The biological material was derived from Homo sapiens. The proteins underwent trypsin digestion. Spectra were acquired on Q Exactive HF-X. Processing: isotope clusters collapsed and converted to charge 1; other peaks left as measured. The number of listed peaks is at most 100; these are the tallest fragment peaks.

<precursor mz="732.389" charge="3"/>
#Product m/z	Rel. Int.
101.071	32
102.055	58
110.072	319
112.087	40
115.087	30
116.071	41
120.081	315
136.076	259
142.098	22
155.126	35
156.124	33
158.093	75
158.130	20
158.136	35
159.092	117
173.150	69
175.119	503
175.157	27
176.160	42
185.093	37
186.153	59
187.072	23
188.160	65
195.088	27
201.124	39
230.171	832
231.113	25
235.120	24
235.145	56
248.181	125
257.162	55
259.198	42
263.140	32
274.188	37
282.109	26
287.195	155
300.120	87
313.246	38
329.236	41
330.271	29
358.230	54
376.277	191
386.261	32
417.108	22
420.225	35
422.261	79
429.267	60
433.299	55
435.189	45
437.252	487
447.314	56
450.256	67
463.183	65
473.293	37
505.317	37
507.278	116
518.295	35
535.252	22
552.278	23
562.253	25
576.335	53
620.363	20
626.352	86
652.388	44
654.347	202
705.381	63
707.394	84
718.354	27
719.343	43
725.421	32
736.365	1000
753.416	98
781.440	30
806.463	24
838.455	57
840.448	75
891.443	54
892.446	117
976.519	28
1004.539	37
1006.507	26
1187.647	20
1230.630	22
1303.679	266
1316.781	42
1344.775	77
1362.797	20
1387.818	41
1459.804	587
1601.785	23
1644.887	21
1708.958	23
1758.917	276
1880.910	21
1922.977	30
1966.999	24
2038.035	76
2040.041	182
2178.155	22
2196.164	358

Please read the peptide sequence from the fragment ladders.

The precursor at m/z 732.389, charge 3+, has a neutral mass of 2194.145 Da.

y fragments, read from the C-terminus, starting with one water and one proton (19.018):
y1 175.119: +156.101 = R
y2 274.188: +99.069 = V
y3 437.252: +163.064 = Y
y4 552.278: +115.026 = D
y6 736.365: +184.087 = a gap that fits P + S (order open)
Gap between the last y ion and the whole peptide (MH+): 1458.79 = a gap that this step does not resolve

b series, N-terminal end first, starting from the mass of a proton (1.007):
b1 287.195: +286.188 = G with the terminal +229.16
b2 450.256: +163.061 = Y
b3 507.278: +57.022 = G
b4 654.347: +147.069 = F
b5 753.416: +99.069 = V
b6 840.448: +87.032 = S
b8 1344.775: +504.327 = a gap that fits F + K(+229.16) (order open)
b9 1459.804: +115.029 = D
b ion 1758.917: +299.113 = a gap that this step does not resolve
Delta (MH+ - H2O - last b): 418.22 = a gap that this step does not resolve

Partial sequence: [+229.1629]-GYGFVS[504.327]D[184.087]DYVR.

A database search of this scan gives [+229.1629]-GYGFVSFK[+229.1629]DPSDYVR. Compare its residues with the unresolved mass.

- FK[+229.1629]: calculated 504.326, observed 504.327
- PS: calculated 184.085, observed 184.087
Its calculated mass is 2194.146 Da, and the precursor gives 2194.145.

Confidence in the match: 0.99
Annotation: 112.087 = imm(R-NH3), 120.081 = imm(F), 136.076 = imm(Y), 158.093 = y1-NH3, 175.119 = y1, 185.093 = int(PS), 230.171 = cleaved tag, 235.145 = int(YV-CO), 257.162 = y2-NH3, 259.198 = a1, 263.140 = int(YV), 274.188 = y2, 282.109 = int(DPS-H2O), 287.195 = b1, 300.120 = int(DPS), 420.225 = y3-NH3, 422.261 = a2, 437.252 = y3, 450.256 = b2, 463.183 = int(PSDY), 473.293 = int(K[+229.1629]D), 507.278 = b3, 535.252 = y4-NH3, 552.278 = y4, 562.253 = int(PSDYV), 620.363 = int(FK[+229.1629]D), 626.352 = a4, 654.347 = b4, 707.394 = int(SFK[+229.1629]D), 718.354 = y6-H2O, 719.343 = y6-NH3, 725.421 = a5, 736.365 = y6, 753.416 = b5, 840.448 = b6, 1316.781 = a8, 1344.775 = b8, 1459.804 = b9, 1758.917 = b12